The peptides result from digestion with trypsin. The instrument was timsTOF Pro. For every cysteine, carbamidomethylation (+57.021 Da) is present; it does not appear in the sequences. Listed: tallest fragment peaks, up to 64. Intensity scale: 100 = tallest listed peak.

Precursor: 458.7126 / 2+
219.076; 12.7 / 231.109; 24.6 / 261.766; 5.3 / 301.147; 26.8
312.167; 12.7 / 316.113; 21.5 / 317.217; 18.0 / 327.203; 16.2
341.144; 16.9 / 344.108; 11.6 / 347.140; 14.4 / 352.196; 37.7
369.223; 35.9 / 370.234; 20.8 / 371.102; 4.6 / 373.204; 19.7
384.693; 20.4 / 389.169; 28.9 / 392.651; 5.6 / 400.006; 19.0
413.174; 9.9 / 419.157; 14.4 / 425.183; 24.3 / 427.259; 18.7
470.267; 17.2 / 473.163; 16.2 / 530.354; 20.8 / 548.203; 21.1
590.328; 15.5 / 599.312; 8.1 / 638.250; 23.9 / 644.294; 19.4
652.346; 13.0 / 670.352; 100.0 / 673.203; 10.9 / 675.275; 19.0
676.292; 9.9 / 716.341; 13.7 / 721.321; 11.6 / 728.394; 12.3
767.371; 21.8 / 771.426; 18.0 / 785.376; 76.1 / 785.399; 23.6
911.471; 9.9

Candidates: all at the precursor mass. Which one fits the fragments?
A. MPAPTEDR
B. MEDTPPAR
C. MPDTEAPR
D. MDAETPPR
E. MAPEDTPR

MDAETPPR, choice D. Count of matched b and y ions: 1 for A, 1 for B, 1 for C, 6 for D and 1 for E.

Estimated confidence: near certain, 99%
Fragment ions: 670.352 [y6]; 785.376 [y7]; 352.196 [y3-NH3]; 369.223 [y3]; 767.371 [y7-H2O]; 316.113 [DAE internal]; 548.203 [b5]; 470.267 [y4]; 652.346 [y6-H2O]; 219.076 [a2]; 599.312 [y5]